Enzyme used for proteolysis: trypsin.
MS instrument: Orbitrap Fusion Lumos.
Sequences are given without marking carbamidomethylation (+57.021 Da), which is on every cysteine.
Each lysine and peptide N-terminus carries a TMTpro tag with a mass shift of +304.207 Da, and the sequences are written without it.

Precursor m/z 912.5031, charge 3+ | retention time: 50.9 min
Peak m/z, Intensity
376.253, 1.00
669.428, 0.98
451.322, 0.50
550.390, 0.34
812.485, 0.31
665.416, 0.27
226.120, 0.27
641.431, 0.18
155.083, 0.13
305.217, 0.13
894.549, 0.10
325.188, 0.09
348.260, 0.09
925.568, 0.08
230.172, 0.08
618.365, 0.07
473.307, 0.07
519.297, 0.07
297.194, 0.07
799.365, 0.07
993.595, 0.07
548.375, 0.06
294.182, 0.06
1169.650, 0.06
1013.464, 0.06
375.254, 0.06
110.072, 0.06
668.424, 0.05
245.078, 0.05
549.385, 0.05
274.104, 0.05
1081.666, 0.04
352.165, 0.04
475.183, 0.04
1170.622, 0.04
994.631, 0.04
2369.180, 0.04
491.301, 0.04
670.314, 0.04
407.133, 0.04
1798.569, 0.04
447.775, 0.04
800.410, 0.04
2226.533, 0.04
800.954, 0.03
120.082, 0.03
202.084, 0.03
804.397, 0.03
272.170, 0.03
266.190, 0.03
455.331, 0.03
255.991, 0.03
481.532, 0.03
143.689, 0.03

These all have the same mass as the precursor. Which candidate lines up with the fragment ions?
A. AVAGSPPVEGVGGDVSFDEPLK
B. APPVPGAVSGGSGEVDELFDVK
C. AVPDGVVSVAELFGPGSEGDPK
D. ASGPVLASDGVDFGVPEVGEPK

The answer is APPVPGAVSGGSGEVDELFDVK, option B.

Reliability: 99%
Fragment assignments:
immonium F 120.082
int PG 155.083
int SGG 202.084
int PGA 226.120
int DE 245.078
int SGE 274.104
int PPV 294.182
tag ion 305.217
int VPGA 325.188
a1 348.260
b1 376.253
y1 451.322
b2 473.307
y6-NH3++ 519.297
y2 550.390
a4 641.431
y3 665.416
b4 669.428
y4 812.485
b7 894.549
y5 925.568
b8 993.595
y7 1169.650